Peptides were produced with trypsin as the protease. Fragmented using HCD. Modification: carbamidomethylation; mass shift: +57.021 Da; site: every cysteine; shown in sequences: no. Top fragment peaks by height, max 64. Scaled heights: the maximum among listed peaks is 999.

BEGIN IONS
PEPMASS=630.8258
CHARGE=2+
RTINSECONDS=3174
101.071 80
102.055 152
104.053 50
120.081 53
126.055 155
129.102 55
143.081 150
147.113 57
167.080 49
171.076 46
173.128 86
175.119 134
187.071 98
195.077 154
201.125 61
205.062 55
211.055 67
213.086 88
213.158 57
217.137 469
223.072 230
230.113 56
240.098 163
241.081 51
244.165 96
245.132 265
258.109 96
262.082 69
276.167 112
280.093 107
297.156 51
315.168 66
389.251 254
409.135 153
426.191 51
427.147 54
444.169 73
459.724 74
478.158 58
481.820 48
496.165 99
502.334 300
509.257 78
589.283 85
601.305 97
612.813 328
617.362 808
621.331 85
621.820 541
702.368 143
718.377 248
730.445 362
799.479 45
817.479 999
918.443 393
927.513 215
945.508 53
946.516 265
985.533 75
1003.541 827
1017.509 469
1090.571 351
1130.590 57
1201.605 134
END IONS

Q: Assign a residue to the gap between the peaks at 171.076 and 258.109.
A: That is a gap of 87.033, so it matches serine (S) (residue mass 87.032).

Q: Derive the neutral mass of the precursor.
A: First m/z − 1.00728, then × 2: 1259.637 Da.

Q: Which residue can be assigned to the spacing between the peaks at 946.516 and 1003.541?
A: The gap equals 57.025 and corresponds to glycine (G), which has a residue mass of 57.021.

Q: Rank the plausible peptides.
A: {"(+42.01)-QSGESIDIITR": "secure"}

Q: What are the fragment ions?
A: Q immonium at 101.071; E immonium at 102.055; a1 at 143.081; b1 at 171.076; internal SI-CO at 173.128; y1 at 175.119; internal GE at 187.071; internal SI at 201.125; a2 at 230.113; b2-H2O at 240.098; b2-NH3 at 241.081; b2 at 258.109; y2 at 276.167; y3 at 389.251; b4-NH3 at 427.147; b4 at 444.169; y4 at 502.334; y5 at 617.362; p-H2O++ at 621.820; y6 at 730.445; y7 at 817.479; y8 at 946.516; y9-H2O at 985.533; y9 at 1003.541; y10 at 1090.571

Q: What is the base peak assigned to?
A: The ion observed at m/z 817.479 is y7. It represents the last 7 residues (SIDIITR), charge 1+.

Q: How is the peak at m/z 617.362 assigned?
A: The peak at m/z 617.362 is the ion y5, which here means the last 5 residues (DIITR), charge 1+.

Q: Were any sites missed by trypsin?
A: Zero missed sites.